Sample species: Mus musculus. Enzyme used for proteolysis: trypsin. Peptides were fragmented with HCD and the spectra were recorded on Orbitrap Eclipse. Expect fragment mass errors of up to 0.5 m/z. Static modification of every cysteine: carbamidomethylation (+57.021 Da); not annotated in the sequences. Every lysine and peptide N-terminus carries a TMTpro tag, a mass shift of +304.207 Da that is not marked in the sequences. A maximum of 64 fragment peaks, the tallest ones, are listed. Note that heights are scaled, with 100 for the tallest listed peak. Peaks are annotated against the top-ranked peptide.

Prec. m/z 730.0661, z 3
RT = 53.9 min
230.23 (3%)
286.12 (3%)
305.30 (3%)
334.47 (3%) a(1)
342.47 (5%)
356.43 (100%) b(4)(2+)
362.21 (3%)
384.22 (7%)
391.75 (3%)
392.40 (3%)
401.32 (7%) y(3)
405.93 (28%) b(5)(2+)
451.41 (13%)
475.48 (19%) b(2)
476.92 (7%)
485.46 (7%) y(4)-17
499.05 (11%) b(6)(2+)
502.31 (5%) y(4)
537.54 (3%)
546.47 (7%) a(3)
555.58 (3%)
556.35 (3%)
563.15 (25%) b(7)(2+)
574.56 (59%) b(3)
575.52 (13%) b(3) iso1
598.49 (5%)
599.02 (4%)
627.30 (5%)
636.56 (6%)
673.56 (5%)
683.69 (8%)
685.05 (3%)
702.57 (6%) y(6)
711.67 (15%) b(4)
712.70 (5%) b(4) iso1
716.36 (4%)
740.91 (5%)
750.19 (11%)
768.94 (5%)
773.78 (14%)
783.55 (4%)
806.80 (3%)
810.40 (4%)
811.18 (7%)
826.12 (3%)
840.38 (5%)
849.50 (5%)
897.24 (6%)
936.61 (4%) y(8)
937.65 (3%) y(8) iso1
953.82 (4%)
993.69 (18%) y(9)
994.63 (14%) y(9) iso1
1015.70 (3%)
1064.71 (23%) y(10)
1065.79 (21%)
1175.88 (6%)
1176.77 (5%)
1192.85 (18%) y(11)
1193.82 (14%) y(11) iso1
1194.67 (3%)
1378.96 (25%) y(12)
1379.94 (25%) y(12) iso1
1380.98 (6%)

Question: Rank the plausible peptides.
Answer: GLVHVWQAGSFSLTPER
Confidence in the match: confident